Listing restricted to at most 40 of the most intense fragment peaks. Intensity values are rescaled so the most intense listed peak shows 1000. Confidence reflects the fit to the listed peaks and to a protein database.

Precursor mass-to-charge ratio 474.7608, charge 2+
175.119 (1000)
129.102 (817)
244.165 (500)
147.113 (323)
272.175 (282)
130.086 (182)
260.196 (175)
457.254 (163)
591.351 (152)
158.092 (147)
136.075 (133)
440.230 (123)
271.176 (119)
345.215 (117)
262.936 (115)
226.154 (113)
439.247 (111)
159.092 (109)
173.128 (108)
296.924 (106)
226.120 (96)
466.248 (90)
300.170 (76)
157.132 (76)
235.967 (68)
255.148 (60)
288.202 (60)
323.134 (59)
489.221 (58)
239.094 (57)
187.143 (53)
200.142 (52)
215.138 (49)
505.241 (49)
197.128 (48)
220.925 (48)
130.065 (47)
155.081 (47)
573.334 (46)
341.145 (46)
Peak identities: 147.11: y1 +K; 244.17: y2 +P; 345.22: y3 +T; 591.35: y5 +FV; 505.24: b4; 129.10: y1-18; 130.09: y1-17; 226.15: y2-18; 573.33: y5-18; 341.15: b3-17; 466.25: prec-17(2+)
Match: DNKFVTPK (confidence 98%)
Chemical formula: C43H69N11O13
Theoretical neutral mass: 947.5076 Da
Mass error: -0.6 ppm
Bonds covered: 5 of 7
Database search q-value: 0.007
Neutral mass: 947.507 Da
Residues the ladder does not order: D1-K3

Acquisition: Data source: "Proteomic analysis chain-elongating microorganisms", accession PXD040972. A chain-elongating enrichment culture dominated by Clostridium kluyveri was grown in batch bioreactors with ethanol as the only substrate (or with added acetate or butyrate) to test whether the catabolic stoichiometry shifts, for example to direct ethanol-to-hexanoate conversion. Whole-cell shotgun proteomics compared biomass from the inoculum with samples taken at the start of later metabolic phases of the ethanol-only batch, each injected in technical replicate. Conditions of this sample: organism: Clostridium kluyveri-dominated enrichment culture; material: cell pellet; medium: mineral medium. Protease: trypsin. Peptides were fragmented with HCD and the spectra were recorded on Q Exactive.